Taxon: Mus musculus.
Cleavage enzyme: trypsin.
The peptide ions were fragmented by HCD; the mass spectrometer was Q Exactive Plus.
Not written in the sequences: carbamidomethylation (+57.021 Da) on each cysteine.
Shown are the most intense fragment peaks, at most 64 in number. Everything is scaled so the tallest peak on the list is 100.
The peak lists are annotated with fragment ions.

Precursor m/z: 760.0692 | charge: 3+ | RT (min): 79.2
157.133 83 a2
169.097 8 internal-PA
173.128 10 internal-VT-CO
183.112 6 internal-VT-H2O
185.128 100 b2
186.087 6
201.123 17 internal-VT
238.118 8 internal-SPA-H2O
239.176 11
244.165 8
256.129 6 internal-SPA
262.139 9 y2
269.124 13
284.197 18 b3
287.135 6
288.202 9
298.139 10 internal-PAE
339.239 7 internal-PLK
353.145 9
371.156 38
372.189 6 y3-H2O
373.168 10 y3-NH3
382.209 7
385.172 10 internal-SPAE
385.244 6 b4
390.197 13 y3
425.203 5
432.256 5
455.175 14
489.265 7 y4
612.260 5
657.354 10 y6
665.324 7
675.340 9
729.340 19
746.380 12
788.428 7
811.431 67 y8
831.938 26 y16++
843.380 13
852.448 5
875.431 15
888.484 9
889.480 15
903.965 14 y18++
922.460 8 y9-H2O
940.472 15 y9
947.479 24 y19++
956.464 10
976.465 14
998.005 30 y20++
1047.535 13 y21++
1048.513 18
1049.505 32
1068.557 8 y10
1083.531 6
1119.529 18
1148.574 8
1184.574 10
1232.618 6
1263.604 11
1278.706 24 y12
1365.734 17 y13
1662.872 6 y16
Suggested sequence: ALVTSGSPAESPLKEPGPAVQDK (99%)
PTMs: none | Elemental formula: C99H164N26O35 | Calculated monoisotopic mass: 2277.1852 Da | Mass error: +0.2 ppm | Share of listed intensity explained: 61% | Protein: Capping protein inhibiting regulator of actin like (Cracdl, E9Q3M9) | Location: 724-746 | Protein's organism: Mus musculus | Stretches of unproven order: A1-L2, G6-S7, P8-E10, P12-L13, P16-G17, P18-A19, D22-K23